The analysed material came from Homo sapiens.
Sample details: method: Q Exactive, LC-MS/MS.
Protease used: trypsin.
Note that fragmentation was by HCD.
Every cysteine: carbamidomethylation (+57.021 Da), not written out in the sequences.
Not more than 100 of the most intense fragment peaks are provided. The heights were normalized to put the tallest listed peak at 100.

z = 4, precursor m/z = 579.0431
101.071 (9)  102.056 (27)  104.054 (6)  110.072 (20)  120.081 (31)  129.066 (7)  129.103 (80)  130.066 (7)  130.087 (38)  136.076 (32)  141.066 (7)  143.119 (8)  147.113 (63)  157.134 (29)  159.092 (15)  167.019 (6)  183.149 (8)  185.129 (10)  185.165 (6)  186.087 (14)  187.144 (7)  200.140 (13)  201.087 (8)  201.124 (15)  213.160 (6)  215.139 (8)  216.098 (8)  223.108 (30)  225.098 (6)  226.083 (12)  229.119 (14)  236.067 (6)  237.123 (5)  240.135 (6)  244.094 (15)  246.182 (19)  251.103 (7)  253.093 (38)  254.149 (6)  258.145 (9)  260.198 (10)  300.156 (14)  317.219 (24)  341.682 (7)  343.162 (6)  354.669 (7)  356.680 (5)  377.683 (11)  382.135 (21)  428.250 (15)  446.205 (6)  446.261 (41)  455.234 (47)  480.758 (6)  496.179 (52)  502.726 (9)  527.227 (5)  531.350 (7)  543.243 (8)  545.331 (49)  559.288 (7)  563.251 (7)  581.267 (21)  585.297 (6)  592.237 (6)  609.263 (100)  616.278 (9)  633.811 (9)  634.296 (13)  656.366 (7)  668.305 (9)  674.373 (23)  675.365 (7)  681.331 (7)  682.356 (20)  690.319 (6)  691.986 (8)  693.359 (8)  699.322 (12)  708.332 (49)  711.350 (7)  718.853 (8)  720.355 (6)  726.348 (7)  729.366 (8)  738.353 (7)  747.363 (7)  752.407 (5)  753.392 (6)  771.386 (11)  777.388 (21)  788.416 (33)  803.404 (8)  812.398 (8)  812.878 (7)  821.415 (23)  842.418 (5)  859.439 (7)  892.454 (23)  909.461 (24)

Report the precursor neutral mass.
2312.143 Da, i.e. (m/z − 1.00728) × 4.

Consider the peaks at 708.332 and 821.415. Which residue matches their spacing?
The peaks are 113.083 apart, matching leucine or isoleucine (L/I) with residue mass 113.084.

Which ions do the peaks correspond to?
147.11 y1 +K; 246.18 y2 +V; 317.22 y3 +A; 446.26 y4 +E; 545.33 y5 +V; 674.37 y6 +E; 788.42 y7 +N; 480.76 y9++ +TA; 711.35 y13++; 803.40 y15++ +IA; 253.09 b2 +DH; 382.14 b3 +E; 496.18 b4 +N; 609.26 b5 +I; 708.33 b6 +V; 354.67 b6++; 821.42 b7 +I; 892.45 b8 +A; 633.81 b11++ +KMD; 129.10 y1-H2O; 130.09 y1-NH3; 428.25 y4-H2O; 656.37 y6-H2O; 771.39 y7-NH3; 842.42 y8-NH3; 738.35 y14-NH3++; 592.24 b5-NH3; 690.32 b6-H2O; 718.85 b13-H2O++; 225.10 a2; 581.27 a5; 157.13 internal IA-CO; 185.13 internal IA; 185.17 internal IV-CO; 186.09 internal AN; 200.14 internal AK; 201.09 internal EA; 201.12 internal EV-CO; 213.16 internal IV; 216.10 internal EN-CO; 226.08 internal EN-H2O; 229.12 internal EV; 244.09 internal EN; 300.16 internal VEA; 343.16 internal NEV; 446.21 internal AKMD; 102.06 immonium E; 104.05 immonium M; 110.07 immonium H

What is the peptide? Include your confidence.
DHENIVIAKMDSTANEVEAVK (0.99)

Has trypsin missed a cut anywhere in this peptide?
1 skipped, after K9.

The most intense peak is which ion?
The peak at m/z 609.263 belongs to b5, i.e. the first 5 residues (DHENI), charge 1+.